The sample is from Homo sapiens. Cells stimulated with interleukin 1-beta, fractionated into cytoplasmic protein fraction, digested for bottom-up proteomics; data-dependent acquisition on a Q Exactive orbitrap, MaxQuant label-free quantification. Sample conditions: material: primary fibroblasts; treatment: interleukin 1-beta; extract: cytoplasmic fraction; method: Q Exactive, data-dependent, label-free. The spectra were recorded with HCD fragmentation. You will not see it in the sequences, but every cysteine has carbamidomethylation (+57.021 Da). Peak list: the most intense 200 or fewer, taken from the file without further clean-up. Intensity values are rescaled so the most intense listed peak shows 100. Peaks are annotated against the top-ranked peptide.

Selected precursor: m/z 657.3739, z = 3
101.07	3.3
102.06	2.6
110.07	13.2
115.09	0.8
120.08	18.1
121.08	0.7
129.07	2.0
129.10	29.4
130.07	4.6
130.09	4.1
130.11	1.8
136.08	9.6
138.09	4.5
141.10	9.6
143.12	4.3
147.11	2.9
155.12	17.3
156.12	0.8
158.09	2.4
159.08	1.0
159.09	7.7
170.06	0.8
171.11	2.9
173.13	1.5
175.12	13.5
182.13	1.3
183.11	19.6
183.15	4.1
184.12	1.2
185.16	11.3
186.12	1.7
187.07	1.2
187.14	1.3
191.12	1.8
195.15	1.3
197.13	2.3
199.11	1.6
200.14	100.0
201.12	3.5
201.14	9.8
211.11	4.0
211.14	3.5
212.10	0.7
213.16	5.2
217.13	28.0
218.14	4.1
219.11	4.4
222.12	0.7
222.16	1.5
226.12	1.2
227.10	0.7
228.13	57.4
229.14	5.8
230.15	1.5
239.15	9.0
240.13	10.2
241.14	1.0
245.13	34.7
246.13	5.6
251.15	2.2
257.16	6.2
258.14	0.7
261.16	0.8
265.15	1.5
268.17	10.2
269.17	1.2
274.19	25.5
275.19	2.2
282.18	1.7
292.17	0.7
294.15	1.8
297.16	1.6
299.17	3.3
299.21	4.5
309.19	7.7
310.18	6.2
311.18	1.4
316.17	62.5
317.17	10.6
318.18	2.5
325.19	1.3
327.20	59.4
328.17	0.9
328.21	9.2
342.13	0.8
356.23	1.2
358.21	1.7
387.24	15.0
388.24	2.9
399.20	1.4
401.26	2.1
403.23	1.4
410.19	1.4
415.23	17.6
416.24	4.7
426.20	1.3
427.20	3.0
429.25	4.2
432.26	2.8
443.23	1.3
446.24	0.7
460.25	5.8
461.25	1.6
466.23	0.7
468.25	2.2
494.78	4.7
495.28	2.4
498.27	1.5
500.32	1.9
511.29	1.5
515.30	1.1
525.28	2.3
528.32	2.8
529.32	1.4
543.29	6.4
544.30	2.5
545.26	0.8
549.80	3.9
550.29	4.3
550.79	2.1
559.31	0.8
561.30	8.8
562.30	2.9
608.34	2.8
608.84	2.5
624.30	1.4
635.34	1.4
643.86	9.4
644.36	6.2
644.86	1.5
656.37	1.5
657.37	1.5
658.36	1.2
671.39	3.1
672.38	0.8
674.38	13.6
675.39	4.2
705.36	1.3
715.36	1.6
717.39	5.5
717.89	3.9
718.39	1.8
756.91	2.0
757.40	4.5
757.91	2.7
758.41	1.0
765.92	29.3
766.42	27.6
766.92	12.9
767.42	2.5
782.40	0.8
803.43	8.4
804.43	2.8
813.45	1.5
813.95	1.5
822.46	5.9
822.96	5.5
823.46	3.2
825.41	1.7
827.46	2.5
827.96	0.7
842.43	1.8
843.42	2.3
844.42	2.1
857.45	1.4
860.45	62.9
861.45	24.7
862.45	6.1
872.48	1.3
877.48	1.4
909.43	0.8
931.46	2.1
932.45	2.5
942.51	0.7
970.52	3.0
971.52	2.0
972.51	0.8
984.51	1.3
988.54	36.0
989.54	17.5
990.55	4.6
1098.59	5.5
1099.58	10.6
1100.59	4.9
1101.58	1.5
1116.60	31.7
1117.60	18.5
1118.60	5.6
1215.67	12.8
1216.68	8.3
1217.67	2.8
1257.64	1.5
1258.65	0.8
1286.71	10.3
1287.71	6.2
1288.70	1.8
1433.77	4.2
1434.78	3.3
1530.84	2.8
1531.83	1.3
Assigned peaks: imm(Q) at 101.07 | imm(E) at 102.06 | imm(F) at 120.08 | imm(F) 13C at 121.08 | internal AV-CO at 143.12 | y1-NH3 at 158.09 | internal TG at 159.08 | internal AV at 171.11 | y1 at 175.12 | internal IP-CO at 183.15 | internal LV-CO at 185.16 | internal KG at 186.12 | internal GE at 187.07 | internal FA-CO at 191.12 | a2 at 200.14 | a2 13C at 201.14 | b2-NH3 at 211.11 | internal IP at 211.14 | internal LV at 213.16 | internal PF-CO at 217.13 | internal PF-CO 13C at 218.14 | internal FA at 219.11 | b2 at 228.13 | b2 13C at 229.14 | internal PF at 245.13 | internal PF 13C at 246.13 | y2-NH3 at 257.16 | y2 at 274.19 | y2 13C at 275.19 | internal AVQ at 299.17 | a3 at 299.21 | b3-H2O at 309.19 | b3-NH3 at 310.18 | b3-NH3 13C at 311.18 | internal PFA at 316.17 | internal PFA 13C at 317.17 | b3 at 327.20 | b3 13C at 328.21 | internal VQK at 356.23 | internal IPF at 358.21 | y3 at 403.23 | internal PFAV at 415.23 | internal PFAV 13C at 416.24 | internal IPFA at 429.25 | y4-NH3 at 443.23 | internal FAVQ at 446.24 | y4 at 460.25 | y4 13C at 461.25 | y9++ at 494.78 | y5-H2O at 543.29 | y5-H2O 13C at 544.30 | y10-H2O++ at 549.80 | y10-NH3++ at 550.29 | y10-NH3++ 13C at 550.79 | y5 at 561.30 | y5 13C at 562.30 | y11++ at 608.34 | y11++ 13C at 608.84 | y12-NH3++ at 635.34 | y12++ at 643.86 | y12++ 13C at 644.36 | y12++ 13C2 at 644.86 | precursor+++ at 657.37 | internal PFAVQK at 671.39 | y6 at 674.38 | y6 13C at 675.39 | y13++ at 717.39 | y13++ 13C at 717.89 | y14-H2O++ at 756.91 | y14-NH3++ at 757.40 | y14-NH3++ 13C at 757.91 | y14-NH3++ 13C2 at 758.41 | y14++ at 765.92 | y14++ 13C at 766.42 | y14++ 13C2 at 766.92 | y14++ 13C3 at 767.42 | y7 at 803.43 | y7 13C at 804.43 | y15-H2O++ at 813.45 | y15-H2O++ 13C at 813.95 | y15++ at 822.46 | y15++ 13C at 822.96 | y15++ 13C2 at 823.46 | y8-H2O at 842.43 | y8-NH3 at 843.42 | y8-NH3 13C at 844.42 | y8 at 860.45 | y8 13C at 861.45 | y8 13C2 at 862.45 | y9-H2O at 970.52 | y9-H2O 13C at 971.52 | y9 at 988.54 | y9 13C at 989.54 | y9 13C2 at 990.55 | y10-H2O at 1098.59 | y10-NH3 at 1099.58 | y10-NH3 13C at 1100.59 | y10-NH3 13C2 at 1101.58 | y10 at 1116.60 | y10 13C at 1117.60 | y10 13C2 at 1118.60 | y11 at 1215.67 | y11 13C at 1216.68 | y11 13C2 at 1217.67 | y12 at 1286.71 | y12 13C at 1287.71 | y13 at 1433.77 | y13 13C at 1434.78
Peptide: NLVIPFAVQKGELTGEVR
Certainty: 99%
Modifications: none
Monoisotopic mass: 1969.0997 Da
Error: +0.1 ppm
Bond coverage: 16 of 17
From protein: Filamin-C (FLNC, Q14315)
Location: 1786-1803
Residues the ladder does not order: N1-L2